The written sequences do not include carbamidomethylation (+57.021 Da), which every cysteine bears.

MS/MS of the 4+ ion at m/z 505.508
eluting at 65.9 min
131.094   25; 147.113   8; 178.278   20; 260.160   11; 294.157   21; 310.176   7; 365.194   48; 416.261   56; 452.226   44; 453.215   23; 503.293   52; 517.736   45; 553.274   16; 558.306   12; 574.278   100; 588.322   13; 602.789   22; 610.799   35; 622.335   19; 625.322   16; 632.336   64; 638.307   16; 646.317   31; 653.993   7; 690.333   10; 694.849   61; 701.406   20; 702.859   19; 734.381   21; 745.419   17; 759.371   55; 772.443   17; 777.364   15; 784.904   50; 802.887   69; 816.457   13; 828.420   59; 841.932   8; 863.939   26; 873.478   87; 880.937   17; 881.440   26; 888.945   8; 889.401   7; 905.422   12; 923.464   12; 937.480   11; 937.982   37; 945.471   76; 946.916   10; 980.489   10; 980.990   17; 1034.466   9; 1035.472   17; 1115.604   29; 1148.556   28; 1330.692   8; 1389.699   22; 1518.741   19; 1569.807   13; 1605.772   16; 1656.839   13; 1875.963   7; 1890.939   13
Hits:
1) ELRSELAGIEQSHTSAYK (0.99)
Calculated monoisotopic mass: 2018.0069 Da | Share of listed intensity explained: 81% | Source protein: BTB/POZ domain-containing protein 8 (Btbd8, D3YUB6) | Residues: 1020-1037 | Protein's organism: Mus musculus
Ion assignments: 147.113: y1, 310.176: y2, 131.094: z1, 294.157: z2, 365.194: z3, 452.226: z4, 553.274: z5, 690.333: z6, 777.364: z7, 905.422: z8, 453.215: z8 2+, 1034.466: z9, 517.736: z9 2+, 574.278: z10 2+, 602.789: z11 2+, 638.307: z12 2+, 694.849: z13 2+, 759.371: z14 2+, 802.887: z15 2+, 880.937: z16 2+, 937.480: z17 2+, 625.322: z17 3+, 260.160: c2, 416.261: c3, 503.293: c4, 632.336: c5, 745.419: c6, 816.457: c7, 873.478: c8, 1115.604: c10, 558.306: c10 2+, 622.335: c11 2+, 1330.692: c12, 734.381: c13 2+, 784.904: c14 2+, 828.420: c15 2+, 863.939: c16 2+, 945.471: c17 2+, 1035.472: z9+H, 1148.556: z10+H, 1389.699: z13+H, 1518.741: z14+H, 1605.772: z15+H, 881.440: z16 2+ isotope

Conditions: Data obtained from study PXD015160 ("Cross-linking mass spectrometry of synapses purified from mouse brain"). Taxon: Mus musculus. Experimental condition: material: hippocampal synaptosomes; treatment: DSSO cross-linking. Protein digestion was performed with trypsin. Fragmentation: ETD; instrument: LTQ Orbitrap.